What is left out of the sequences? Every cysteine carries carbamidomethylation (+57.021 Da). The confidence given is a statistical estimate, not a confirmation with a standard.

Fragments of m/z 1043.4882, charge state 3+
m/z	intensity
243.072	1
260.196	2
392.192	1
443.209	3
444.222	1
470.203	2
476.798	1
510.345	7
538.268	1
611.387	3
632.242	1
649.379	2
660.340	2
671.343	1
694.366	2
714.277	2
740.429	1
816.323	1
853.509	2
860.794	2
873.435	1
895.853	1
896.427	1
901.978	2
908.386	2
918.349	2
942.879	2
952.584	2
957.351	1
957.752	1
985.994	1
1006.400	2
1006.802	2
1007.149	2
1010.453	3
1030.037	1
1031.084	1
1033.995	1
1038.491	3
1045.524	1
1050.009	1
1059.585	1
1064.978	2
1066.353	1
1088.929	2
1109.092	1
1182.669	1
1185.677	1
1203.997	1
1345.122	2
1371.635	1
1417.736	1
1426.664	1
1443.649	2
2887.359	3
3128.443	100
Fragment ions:
y2 +IK	260.20
y4 +HL	510.35
y5 +T	611.39
y6 +E	740.43
y7 +I	853.51
y8 +V	952.58
y8²⁺	476.80
y10 +TE	1182.67
y15²⁺	901.98
y24²⁺	1443.65
b4	443.21
b7 +EDE	816.32
b12²⁺	714.28
b18²⁺	1088.93
parent	3128.44
Best match: IEAEEDEDEEHTENYITEVIETHLIK
Posterior probability: 0.90
Alternative assignments: none found
Formula: C134H206N32O54
Calculated mass: 3127.4357 Da
Residues whose order the peaks leave open: I1-E2, A3-E4, E5-E7, D8-H11, E13-I16, T17-E18, H23-L24, I25-K26

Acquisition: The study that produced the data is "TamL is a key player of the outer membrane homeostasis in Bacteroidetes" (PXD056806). Species: Flavobacterium johnsoniae. Experimental condition: medium: CYE medium. Protease for the digest: trypsin. Source instrument: timsTOF Pro.